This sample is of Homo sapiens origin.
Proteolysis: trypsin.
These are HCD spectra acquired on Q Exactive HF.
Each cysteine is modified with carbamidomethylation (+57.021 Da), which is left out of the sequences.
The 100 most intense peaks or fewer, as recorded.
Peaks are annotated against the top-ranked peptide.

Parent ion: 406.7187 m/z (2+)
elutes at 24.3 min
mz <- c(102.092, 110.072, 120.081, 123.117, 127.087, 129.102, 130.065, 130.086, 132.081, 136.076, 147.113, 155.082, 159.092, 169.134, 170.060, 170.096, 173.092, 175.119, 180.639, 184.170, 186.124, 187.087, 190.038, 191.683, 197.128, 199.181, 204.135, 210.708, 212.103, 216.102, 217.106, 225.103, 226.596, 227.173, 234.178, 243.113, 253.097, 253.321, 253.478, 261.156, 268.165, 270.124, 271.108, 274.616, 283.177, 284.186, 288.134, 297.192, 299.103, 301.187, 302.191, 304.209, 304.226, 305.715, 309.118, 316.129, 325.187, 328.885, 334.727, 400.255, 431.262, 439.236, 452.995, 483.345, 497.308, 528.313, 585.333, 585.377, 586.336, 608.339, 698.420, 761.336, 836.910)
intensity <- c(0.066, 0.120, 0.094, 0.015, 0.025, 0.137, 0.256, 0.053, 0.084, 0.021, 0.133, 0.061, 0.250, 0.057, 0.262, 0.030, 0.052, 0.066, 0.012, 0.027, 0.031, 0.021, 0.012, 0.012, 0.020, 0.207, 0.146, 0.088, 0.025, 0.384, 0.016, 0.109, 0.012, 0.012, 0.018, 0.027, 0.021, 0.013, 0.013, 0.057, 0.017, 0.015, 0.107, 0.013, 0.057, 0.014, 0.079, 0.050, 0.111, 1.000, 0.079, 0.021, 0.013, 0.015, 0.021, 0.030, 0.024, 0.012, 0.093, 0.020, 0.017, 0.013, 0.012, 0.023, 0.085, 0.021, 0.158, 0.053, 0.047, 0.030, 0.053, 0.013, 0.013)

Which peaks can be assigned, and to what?
301.187 → y3
159.092 → W immonium
204.135 → y2
129.102 → y1-H2O
147.113 → y1
497.308 → y5
288.134 → a2
302.191 → y3 13C
283.177 → y3-H2O
130.086 → y1-NH3
186.124 → y2-H2O
608.339 → y6-H2O
316.129 → b2
400.255 → y4

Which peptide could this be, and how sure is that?
WEPVPGK, 99%

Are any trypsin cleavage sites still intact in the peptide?
Zero.

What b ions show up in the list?
b2.